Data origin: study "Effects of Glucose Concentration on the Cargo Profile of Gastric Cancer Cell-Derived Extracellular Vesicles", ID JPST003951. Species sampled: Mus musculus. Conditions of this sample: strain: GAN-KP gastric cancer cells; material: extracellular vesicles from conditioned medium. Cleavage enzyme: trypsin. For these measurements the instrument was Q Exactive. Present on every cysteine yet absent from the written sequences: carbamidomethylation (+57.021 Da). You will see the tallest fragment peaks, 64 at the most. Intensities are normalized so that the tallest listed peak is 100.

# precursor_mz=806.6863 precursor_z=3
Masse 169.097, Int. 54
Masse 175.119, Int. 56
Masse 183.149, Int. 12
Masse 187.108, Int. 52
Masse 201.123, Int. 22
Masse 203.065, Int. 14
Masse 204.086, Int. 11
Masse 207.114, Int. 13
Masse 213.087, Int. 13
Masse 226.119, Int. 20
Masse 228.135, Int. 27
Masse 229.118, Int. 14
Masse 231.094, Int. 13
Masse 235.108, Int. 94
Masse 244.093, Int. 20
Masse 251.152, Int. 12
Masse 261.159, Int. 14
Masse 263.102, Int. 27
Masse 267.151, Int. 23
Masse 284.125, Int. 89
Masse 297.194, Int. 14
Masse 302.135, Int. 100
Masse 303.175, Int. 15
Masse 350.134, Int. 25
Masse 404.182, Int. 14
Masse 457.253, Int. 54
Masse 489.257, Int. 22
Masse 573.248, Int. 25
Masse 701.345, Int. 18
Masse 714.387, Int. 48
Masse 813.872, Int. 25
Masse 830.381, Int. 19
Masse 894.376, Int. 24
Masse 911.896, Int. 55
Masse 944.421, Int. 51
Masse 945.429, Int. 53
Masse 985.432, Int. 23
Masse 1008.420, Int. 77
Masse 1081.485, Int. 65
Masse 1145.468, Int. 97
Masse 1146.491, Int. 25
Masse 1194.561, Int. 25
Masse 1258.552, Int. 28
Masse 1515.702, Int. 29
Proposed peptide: VSDFFDQSSFLHNEM[Oxidation]EWQR [secure, 99%]
Modifications: oxidation on M15
Molecular formula: C107H148N28O35S
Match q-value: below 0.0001
Protein: Inositol 1,4,5-trisphosphate-gated calcium channel ITPR3 (Itpr3, P70227)
Location: 2167-2185
Measured neutral mass: 2417.037 Da
Order taken from the database: V1-S2, D6-F10, E14-E16
Ion assignments: 169.097 b2-18 | 175.119 y1 | 187.108 b2 | 203.065 int. SD | 207.114 int. SF-28 | 235.108 int. SF | 244.093 int. DQ | 251.152 int. LH | 261.159 int. FL | 263.102 int. DF | 284.125 b3-18 | 302.135 b3 | 303.175 y2 | 350.134 int. SDF | 489.257 y3 | 573.248 y8^2 | 830.381 y6-64 | 894.376 y6 | 911.896 y14^2 | 944.421 y7-64 | 945.429 y7-64 13C | 985.432 y15^2 | 1008.420 y7 | 1081.485 y8-64 | 1145.468 y8 | 1194.561 y9-64 | 1258.552 y9 | 1515.702 y12-64